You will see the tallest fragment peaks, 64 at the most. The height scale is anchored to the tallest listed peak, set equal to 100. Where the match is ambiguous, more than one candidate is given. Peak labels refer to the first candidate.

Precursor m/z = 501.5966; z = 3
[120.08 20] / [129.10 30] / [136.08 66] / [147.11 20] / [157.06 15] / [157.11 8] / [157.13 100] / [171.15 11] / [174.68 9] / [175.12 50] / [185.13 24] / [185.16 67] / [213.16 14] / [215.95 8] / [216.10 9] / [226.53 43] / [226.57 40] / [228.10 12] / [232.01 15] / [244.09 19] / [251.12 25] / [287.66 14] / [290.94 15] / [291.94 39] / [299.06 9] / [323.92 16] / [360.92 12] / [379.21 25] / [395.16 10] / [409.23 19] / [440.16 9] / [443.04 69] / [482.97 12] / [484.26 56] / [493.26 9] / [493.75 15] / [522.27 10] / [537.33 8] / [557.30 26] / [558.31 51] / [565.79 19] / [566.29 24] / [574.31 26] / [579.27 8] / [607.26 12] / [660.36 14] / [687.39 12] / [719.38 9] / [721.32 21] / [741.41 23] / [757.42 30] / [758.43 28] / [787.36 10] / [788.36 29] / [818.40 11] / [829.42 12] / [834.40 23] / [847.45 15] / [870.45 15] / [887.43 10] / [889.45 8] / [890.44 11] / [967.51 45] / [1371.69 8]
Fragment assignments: 175.12 [y1 +R] | 409.23 [y3 +PH] | 537.33 [y4 +K] | 741.41 [y6 +GF] | 870.45 [y7 +E] | 967.51 [y8 +P] | 484.26 [y8(2+)] | 565.79 [y9(2+) +Y] | 185.13 [b2 +AI] | 157.11 [y1-H2O] | 157.13 [a2] | 120.08 [F immonium] | 136.08 [Y immonium] | 566.29 [y9(2+) isotope]
Call: AISTYPEGFKPHR (prob. 0.99)
Formula: C69H103N19O19; Precursor error: +0.1 ppm; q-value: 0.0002; Protein match: 2-oxoglutarate dehydrogenase, mitochondrial (FOMPIDRAFT_130544, S8FDL0); Location: 606-618; Order not shown by the fragments: A1-I2, S3-T4, G8-F9, P11-H12

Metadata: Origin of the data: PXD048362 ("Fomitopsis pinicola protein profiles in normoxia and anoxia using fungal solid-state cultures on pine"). Organism of origin: Fomitopsis pinicola. The protease used was trypsin. Spectra were acquired on Orbitrap Exploris 480.